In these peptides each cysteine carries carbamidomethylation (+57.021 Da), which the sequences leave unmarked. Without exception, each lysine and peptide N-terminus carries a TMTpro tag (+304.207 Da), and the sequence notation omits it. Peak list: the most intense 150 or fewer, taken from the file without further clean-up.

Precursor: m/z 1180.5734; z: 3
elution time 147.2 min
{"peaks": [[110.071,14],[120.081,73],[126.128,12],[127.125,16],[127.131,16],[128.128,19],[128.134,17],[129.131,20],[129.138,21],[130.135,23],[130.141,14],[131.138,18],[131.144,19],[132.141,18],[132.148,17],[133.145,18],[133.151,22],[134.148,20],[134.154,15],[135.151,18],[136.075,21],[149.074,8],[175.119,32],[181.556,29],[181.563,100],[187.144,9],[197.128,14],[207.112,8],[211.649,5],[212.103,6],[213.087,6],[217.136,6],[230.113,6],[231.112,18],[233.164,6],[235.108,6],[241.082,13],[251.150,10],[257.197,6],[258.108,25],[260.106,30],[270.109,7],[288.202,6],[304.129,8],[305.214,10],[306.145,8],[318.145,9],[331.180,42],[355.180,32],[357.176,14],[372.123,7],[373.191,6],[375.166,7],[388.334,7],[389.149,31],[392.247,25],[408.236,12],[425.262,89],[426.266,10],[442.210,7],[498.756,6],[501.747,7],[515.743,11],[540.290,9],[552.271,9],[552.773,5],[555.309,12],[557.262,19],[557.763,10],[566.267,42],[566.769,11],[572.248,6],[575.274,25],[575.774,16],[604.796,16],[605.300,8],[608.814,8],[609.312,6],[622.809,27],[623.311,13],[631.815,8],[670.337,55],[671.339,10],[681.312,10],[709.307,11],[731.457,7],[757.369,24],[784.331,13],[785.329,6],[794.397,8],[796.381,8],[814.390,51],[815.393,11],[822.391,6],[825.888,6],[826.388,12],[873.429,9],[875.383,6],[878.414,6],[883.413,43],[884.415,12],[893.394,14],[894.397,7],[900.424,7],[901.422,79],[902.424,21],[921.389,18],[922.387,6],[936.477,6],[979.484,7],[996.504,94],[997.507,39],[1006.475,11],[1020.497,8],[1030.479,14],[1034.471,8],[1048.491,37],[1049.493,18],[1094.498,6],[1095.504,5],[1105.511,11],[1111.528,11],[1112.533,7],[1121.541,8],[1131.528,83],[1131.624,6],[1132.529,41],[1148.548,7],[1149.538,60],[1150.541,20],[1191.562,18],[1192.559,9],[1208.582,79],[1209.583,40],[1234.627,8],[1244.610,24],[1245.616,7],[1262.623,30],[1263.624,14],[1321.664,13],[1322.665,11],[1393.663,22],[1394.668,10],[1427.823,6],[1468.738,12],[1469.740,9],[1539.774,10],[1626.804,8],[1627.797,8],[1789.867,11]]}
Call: unknown
Neutral mass: 3538.698 Da

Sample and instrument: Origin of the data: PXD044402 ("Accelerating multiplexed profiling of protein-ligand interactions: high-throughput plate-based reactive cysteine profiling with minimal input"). Source species: Homo sapiens. HEK293T lysate (10–20 µg) treated with compounds (50 µM, 1 h), DBIA probe labelling, SP3 one-pot digestion (Lys-C/trypsin), TMT 18-plex labelling, streptavidin enrichment of probe-labelled cysteine peptides, fractionation, Orbitrap Eclipse LC-MS/MS. The sample: strain: HEK293T; material: cell lysate; extract: DBIA-labelled cysteine peptides, streptavidin enrichment. Proteolysis was carried out with trypsin. Data were collected with HCD fragmentation on Orbitrap Eclipse.